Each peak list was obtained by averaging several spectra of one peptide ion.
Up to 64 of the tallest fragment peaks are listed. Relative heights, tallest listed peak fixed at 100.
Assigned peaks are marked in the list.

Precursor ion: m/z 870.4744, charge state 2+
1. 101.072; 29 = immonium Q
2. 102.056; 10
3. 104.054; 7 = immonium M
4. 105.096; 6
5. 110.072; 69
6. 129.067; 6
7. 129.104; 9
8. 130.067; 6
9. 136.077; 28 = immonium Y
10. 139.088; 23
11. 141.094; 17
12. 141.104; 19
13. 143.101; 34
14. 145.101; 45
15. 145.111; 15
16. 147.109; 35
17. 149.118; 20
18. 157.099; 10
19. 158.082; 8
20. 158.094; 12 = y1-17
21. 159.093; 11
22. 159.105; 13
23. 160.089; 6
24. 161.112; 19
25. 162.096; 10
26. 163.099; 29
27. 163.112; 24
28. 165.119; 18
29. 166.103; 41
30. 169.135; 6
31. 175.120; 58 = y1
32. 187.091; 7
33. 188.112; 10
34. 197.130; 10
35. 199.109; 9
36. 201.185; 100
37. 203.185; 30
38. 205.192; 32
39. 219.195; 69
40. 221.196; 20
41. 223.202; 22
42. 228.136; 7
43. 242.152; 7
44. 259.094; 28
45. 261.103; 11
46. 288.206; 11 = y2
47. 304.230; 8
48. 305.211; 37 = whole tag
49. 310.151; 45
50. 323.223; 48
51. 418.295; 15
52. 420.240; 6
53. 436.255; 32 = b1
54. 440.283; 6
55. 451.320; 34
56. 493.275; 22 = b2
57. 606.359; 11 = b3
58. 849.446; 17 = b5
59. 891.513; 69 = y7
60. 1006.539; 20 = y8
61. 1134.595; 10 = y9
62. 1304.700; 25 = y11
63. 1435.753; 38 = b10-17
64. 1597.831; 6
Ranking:
- (+304.21)-MGLQN(+0.98)YLQAQIR (confidence 0.99)
PTMs: an iTRAQ 8-plex tag on the N-terminus and deamidation on N5
Formula: C69[13C]7H126N21[15N]O22S
Backbone bonds with an ion: 7 of 11
Protein match: Bacterioferritin (bfr, P0ABD3)
Species: Escherichia coli
Order not shown by the fragments: Y6-Q10

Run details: The biological material was derived from Escherichia coli. Peptide fragmentation: HCD.